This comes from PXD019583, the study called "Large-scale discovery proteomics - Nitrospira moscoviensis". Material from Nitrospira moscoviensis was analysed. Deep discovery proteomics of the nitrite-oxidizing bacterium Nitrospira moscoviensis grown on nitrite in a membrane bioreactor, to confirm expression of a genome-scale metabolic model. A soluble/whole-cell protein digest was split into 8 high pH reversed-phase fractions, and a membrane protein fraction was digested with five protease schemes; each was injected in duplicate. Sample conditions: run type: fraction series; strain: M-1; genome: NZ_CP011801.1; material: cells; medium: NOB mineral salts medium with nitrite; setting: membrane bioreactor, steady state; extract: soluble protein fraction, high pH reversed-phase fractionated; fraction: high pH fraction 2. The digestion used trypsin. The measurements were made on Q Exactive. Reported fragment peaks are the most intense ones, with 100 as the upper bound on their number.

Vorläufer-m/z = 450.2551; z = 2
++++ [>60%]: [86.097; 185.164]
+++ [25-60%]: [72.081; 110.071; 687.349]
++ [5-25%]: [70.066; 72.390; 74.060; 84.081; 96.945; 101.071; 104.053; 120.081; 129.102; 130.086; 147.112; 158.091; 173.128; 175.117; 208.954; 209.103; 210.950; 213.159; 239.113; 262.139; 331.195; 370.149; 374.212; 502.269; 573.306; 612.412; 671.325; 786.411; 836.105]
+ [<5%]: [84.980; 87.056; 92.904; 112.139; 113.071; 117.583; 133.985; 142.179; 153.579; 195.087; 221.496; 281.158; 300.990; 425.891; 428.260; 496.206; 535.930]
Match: LVNAQQAR [99%]
Mods: none; Molecular formula: C37H66N14O12; Monoisotopic mass: 898.4985 Da; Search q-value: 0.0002; Protein: DNA topoisomerase 1 (topA, A0A0K2G8P4); Location: 138-145; Protein's organism: Nitrospira moscoviensis; Measured neutral mass: 898.496 Da; Residues the ladder does not order: Q6-A7
Peak annotations:
- y1, 175.117
- y3, 374.212
- y4, 502.269
- y5, 573.306
- y6, 687.349
- y7, 786.411
- b2, 213.159
- y1-NH3, 158.091
- a2, 185.164
- imm. V, 72.081
- imm. L/I, 86.097
- imm. N, 87.056
- imm. Q, 101.071